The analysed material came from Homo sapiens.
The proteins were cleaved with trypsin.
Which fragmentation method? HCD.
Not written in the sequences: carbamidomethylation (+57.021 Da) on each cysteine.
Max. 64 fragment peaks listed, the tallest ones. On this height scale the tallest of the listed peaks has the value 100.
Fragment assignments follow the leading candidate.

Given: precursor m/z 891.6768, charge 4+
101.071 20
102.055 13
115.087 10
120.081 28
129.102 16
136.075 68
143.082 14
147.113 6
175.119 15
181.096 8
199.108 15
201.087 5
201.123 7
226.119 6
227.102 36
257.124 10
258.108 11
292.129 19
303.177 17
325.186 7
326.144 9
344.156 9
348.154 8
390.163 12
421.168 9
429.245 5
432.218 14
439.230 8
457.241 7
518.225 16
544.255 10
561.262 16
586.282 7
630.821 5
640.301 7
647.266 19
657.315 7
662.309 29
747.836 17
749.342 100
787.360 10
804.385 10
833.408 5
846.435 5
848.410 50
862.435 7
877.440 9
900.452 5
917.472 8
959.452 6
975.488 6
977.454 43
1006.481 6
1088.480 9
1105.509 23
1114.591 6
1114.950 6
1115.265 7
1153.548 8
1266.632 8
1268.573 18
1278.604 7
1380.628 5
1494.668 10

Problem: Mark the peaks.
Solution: 101.071: Q immonium | 102.055: E immonium | 115.087: a_2 | 120.081: F immonium | 136.075: Y immonium | 143.082: b_2 | 175.119: y_1 | 199.108: int(PE-CO) | 201.087: int(EA) | 201.123: int(SL) | 226.119: int(QP) | 227.102: int(PE) | 257.124: b_3 | 258.108: int(QE) | 292.129: int(YQ) | 303.177: y_2 | 326.144: b_4-H2O | 344.156: b_4 | 348.154: int(EAF) | 390.163: int(PEY) | 421.168: int(EYQ) | 429.245: a_5 | 432.218: y_3 | 439.230: b_5-H2O | 457.241: b_5 | 518.225: int(YQPE) | 544.255: y_9-H2O++ | 561.262: y_4 | 586.282: b_6 | 647.266: int(PEYQE) | 657.315: b_7 | 662.309: y_5 | 747.836: y_12++ | 749.342: y_6 | 787.360: b_8-NH3 | 804.385: b_8 | 833.408: b_15++ | 848.410: y_7 | 900.452: b_9-NH3 | 917.472: b_9 | 977.454: y_8 | 1088.480: y_9-NH3 | 1105.509: y_9 | 1268.573: y_10 | 1494.668: y_12

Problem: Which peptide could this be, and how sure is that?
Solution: AANSLEAFIFETQDKLYQPEYQEVSTEEQR (99%)

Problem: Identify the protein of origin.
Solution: Hypoxia up-regulated protein 1 (HYOU1, Q9Y4L1), residues 739 to 768.

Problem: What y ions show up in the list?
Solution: y1, y2, y3, y4, y5, y6, y7, y8, y9, y10 and y12.

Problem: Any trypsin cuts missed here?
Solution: Missed cleavage count: 1; located after K15.